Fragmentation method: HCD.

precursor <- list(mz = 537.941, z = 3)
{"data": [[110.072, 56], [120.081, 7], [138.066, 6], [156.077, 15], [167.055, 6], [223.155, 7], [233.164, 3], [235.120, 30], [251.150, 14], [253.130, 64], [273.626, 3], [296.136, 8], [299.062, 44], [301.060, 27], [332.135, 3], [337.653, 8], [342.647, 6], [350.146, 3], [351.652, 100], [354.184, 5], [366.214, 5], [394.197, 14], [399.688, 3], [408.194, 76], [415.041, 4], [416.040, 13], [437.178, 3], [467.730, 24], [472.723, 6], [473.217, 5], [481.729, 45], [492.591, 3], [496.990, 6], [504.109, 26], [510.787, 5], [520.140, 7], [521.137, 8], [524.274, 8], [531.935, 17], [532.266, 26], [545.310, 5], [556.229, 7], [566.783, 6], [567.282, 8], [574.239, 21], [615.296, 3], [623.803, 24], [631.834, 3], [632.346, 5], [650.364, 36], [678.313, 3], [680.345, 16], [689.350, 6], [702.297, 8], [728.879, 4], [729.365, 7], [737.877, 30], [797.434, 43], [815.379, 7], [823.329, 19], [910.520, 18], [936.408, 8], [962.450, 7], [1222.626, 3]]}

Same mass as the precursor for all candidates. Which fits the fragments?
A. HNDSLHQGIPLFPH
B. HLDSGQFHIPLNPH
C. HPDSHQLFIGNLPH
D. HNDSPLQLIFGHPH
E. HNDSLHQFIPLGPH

Candidate C. b and y ion matches: 5 for A, 7 for B, 22 for C, 7 for D and 5 for E.

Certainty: near certain, 99%
Annotation:
110.07  imm H
120.08  imm F
138.07  y1-H2O
156.08  y1
235.12  b2
253.13  y2
332.14  b3-H2O
342.65  b6-H2O++
350.15  b3
351.65  b6++
366.21  y3
408.19  b7++
437.18  b4
472.72  b8-H2O++
473.22  b8-NH3++
481.73  b8++
531.94  parent-H2O+++
532.27  parent-NH3+++
556.23  b5-H2O
566.78  b10++
567.28  b10++ isotope
574.24  b5
615.30  b11-NH3++
623.80  b11++
631.83  y11++
650.36  y6
680.35  b12++
689.35  y12++
702.30  b6
729.37  y13-NH3++
737.88  y13++
797.43  y7
815.38  b7
910.52  y8
962.45  b8